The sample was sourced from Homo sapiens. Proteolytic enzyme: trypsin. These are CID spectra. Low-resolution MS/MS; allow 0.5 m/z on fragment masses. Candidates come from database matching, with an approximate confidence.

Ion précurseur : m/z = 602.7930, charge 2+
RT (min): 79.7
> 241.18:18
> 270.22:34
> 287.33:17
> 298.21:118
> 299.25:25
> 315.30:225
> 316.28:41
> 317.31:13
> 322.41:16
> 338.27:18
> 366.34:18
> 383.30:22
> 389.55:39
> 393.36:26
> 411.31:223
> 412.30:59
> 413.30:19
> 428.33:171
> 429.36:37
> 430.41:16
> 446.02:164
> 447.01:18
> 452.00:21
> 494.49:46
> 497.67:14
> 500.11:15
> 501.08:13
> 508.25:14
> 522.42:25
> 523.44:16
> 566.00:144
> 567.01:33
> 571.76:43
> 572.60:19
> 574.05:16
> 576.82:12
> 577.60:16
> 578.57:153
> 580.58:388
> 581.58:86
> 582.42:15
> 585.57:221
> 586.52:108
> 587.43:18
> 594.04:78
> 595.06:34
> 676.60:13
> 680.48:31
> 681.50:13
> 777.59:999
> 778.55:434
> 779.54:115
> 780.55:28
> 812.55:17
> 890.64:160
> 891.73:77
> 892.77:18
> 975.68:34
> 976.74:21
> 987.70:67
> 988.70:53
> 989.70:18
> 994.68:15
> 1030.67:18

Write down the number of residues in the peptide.
10 residues in total.

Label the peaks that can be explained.
777.59: y7, 778.55: y7 isotope, 315.30: b2, 411.31: b3-NH3, 428.33: b3, 446.02: y8(2+), 890.64: y8, 298.21: b2-NH3, 594.04: p-H2O(2+), 891.73: y8 isotope, 987.70: y9, 412.30: b3-NH3 isotope, 988.70: y9 isotope, 494.49: y9(2+), 389.55: y7(2+), 429.36: b3 isotope, 680.48: y6, 393.36: y3, 522.42: y4, 681.50: y6 isotope

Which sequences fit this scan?
(cam)-C(cam)PLPGTEAFR
How sure: highly likely, 90%
Could also be: none found